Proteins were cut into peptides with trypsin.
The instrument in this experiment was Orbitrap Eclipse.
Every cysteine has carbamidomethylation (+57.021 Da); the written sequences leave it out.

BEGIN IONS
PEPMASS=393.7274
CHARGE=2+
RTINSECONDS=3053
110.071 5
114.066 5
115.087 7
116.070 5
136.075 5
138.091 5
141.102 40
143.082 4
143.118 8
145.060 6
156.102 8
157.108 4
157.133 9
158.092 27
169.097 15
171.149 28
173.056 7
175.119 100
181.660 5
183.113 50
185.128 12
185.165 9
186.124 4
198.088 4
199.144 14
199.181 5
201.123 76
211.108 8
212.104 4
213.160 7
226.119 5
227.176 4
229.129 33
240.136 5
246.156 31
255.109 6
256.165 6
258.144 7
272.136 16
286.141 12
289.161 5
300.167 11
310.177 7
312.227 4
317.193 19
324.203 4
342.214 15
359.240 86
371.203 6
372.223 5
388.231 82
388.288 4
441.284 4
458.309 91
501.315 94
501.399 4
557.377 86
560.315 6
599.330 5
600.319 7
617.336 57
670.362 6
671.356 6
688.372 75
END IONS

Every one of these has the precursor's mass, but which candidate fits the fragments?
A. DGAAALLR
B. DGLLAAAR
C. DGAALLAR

B, sequence DGLLAAAR.

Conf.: 95%
Alternative assignments: ADVLAAAR 5%
Assignments (top candidate): y1 (175.119), y5 (501.315), y4 (388.231), y2-NH3 (229.129), y2 (246.156), y1-NH3 (158.092), y3 (317.193), b3 (286.141), y3-NH3 (300.167), b2 (173.056), a3 (258.144), int. LAA (256.165), y4-NH3 (371.203), a2 (145.060), y1-H2O (157.108)